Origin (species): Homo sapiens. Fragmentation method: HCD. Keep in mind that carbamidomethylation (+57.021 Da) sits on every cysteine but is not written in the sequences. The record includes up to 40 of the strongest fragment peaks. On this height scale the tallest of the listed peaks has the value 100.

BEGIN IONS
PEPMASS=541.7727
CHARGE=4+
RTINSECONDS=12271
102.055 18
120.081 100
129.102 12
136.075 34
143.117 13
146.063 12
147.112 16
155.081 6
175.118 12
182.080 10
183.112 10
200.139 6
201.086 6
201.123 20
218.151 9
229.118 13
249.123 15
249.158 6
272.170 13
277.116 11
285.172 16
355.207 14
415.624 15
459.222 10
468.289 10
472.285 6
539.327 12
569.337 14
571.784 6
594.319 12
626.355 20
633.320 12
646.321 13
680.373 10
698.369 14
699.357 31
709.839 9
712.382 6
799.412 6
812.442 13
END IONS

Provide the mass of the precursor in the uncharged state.
Using (m/z − 1.00728) × 4, the mass is 2163.062 Da.

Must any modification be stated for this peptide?
No.

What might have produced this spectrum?
1. EAYLVGLFEDTNLCAIHAK (prob. 99%)

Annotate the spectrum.
imm F (120.081), imm Y (136.075), y6+ (699.357), y2-NH3+ (201.123), a1+ (102.055), y1+ (147.112), internal-FE-CO (249.123), y3+ (355.207), y7+ (812.442), y1-H2O+ (129.102), y5+ (539.327), b6+ (633.320), internal-FE (277.116), y4+ (468.289), b4-H2O+ (459.222), y2+ (218.151), y12++ (709.839), b2+ (201.086), y10++ (571.784), y2-H2O+ (200.139)

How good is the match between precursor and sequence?
Calc. m/z 541.7740, error -2.5 ppm.

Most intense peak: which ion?
It is imm F at m/z 120.081: the immonium ion of phenylalanine.